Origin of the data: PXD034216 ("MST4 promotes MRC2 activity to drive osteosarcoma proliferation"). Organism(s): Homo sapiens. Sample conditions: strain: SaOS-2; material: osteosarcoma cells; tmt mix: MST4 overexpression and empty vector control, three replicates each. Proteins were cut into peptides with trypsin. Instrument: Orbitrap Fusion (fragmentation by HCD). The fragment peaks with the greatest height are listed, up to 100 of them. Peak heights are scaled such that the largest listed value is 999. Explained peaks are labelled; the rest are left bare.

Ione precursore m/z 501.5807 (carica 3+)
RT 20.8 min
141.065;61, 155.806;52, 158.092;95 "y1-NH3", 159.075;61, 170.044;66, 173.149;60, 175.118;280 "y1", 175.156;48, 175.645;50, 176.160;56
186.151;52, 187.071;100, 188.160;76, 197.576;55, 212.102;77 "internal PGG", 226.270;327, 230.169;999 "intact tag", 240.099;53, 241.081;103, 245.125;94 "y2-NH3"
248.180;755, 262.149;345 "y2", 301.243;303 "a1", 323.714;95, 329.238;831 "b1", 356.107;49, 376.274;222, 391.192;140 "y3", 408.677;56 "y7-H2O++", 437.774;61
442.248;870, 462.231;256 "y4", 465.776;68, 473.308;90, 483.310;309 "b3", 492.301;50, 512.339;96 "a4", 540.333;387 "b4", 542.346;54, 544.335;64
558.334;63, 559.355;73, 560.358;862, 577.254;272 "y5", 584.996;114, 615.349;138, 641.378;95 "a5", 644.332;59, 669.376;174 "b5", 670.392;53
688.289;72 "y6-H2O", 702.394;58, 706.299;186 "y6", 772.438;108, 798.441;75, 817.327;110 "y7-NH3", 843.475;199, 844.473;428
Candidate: [+229.1629]-VPGGEQEDAESR
Certainty: confident
Alternatives: -
Calculated monoisotopic mass: 1501.7212 Da; Backbone bonds with an ion: 10 of 11; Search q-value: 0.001; Protein match: E3 ubiquitin-protein ligase RNF213 (RNF213, Q63HN8)